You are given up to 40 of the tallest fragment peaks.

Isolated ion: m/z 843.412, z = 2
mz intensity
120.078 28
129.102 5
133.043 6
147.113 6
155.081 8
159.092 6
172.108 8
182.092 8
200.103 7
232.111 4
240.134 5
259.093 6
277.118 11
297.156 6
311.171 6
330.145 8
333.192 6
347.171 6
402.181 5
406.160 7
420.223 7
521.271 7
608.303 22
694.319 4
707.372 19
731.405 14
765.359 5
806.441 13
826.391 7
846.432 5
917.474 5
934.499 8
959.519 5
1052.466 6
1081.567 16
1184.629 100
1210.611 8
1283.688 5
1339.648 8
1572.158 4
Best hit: QAFEEFQVVSTSWK
Match confidence: very strong
Other candidates: none close
Modified residues: none | Elemental formula: C78H112N18O24 | Calculated mass: 1684.8097 Da | Matched intensity: 53% | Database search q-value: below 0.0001 | Protein match: Dolichyl-diphosphooligosaccharide-proteinglycos yl transferase-related (G4VH66) | Organism: Schistosoma mansoni
Identified fragments: y1 = 147.113, y2 = 333.192, y3 = 420.223, y4 = 521.271, y5 = 608.303, y6 = 707.372, y7 = 806.441, y8 = 934.499, y9 = 1081.567, y10 = 1210.611, y11 = 1339.648, b2 = 200.103, b3 = 347.171, y1-H2O = 129.102, y8-NH3 = 917.474, b2-H2O = 182.092, b3-NH3 = 330.145, a2 = 172.108, EE internal = 259.093, FE internal = 277.118, FEE internal = 406.160, immonium F = 120.078, immonium W = 159.092

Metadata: The biological material was derived from Schistosoma mansoni. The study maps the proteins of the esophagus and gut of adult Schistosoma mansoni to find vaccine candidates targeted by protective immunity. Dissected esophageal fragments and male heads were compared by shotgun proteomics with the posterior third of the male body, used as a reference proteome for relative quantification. Sample conditions: material: esophageal fragment; time: adult, 45 days after mouse infection. Protein digestion was performed with trypsin.